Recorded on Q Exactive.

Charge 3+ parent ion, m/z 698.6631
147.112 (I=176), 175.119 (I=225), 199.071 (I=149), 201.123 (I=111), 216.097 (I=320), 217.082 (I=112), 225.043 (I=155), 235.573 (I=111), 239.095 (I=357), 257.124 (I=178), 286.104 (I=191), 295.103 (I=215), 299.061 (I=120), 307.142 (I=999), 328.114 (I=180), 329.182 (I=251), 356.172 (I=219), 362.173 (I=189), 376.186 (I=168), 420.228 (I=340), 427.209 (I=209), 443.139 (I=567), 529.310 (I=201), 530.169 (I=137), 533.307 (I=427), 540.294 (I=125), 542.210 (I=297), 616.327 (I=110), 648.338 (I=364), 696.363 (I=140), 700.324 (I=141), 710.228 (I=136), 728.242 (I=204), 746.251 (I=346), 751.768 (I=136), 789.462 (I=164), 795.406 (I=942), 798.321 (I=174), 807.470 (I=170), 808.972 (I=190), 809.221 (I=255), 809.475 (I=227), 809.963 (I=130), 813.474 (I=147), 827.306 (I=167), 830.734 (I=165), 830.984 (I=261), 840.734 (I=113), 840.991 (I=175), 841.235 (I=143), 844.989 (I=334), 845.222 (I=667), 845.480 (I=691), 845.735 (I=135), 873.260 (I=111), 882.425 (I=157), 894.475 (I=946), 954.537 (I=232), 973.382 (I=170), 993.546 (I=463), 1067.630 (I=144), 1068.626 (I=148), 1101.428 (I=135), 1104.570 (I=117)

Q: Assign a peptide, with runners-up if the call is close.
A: {"ESSPDDDVQQVVFDLIC[Carbamidomethyl]K": "99%"}

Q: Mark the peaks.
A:
ion	m/z
y1	147.112
y2	307.142
y3	420.228
y4	533.307
y5	648.338
y6	795.406
y7	894.475
y8	993.546
b2	217.082
b7	746.251
b9	973.382
b10	1101.428
y9-NH3	1104.570
y10-H2O++	616.327
b2-H2O	199.071
b3-H2O	286.104
b7-H2O	728.242
b8-H2O	827.306
internal PDD	328.114
internal VFD	362.173
internal FDL	376.186
internal PDDD	443.139
internal PDDDV	542.210

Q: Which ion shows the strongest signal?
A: mz=307.142; ion=y2; description=the last 2 residues (CK), charge 1+

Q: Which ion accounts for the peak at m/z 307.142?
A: m/z 307.142 = y2; the last 2 residues (CK), charge 1+.

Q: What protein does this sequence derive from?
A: Protein DOP1A (DOP1A, Q5JWR5), residues 1142 to 1159.